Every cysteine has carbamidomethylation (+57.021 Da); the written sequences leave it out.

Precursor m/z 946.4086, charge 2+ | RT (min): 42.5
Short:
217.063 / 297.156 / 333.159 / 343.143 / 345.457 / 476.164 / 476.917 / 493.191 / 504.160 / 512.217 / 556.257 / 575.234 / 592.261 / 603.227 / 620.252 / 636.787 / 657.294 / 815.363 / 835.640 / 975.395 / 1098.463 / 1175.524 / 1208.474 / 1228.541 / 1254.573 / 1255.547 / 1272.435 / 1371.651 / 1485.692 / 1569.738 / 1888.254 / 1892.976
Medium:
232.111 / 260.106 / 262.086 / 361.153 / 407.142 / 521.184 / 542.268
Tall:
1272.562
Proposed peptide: CVM(ox)NVPSLCGTDHTER, probability 99%
Modified residues: oxidation on M3
Chemical formula: C74H122N24O28S3
Calculated monoisotopic mass: 1890.8023 Da
Share of listed intensity explained: 80%
Protein: Protein kinase C beta type (PRKCB, P05771)
Organism: Homo sapiens
Residues whose order the peaks leave open: C1-V2, P6-L8, G10-T11, H13-R16
Marked peaks: 232.11 -> a2+; 260.11 -> b2+; 262.09 -> M(ox)N internal; 343.14 -> b3-CH4SO+; 361.15 -> VM(ox)N internal; 407.14 -> b3+; 493.19 -> a4+; 504.16 -> b4-NH3+; 521.18 -> b4+; 542.27 -> y4+; 556.26 -> b5-CH4SO+; 592.26 -> a5+; 603.23 -> b5-NH3+; 620.25 -> b5+; 636.79 -> y11++; 657.29 -> y5+; 815.36 -> y7+; 975.40 -> y8+; 1255.55 -> y11-NH3+; 1272.56 -> y11+

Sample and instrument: The sample was prepared from Homo sapiens. Recorded for this sample: clinical group: histologically normal; time: adult; material: CD8+ T cells; extract: SDS-PAGE gel protein fractionation; method: gel fractionation, LTQ Orbitrap Elite; fraction: 10. The digest was prepared with trypsin. For these spectra the fragmentation method was HCD.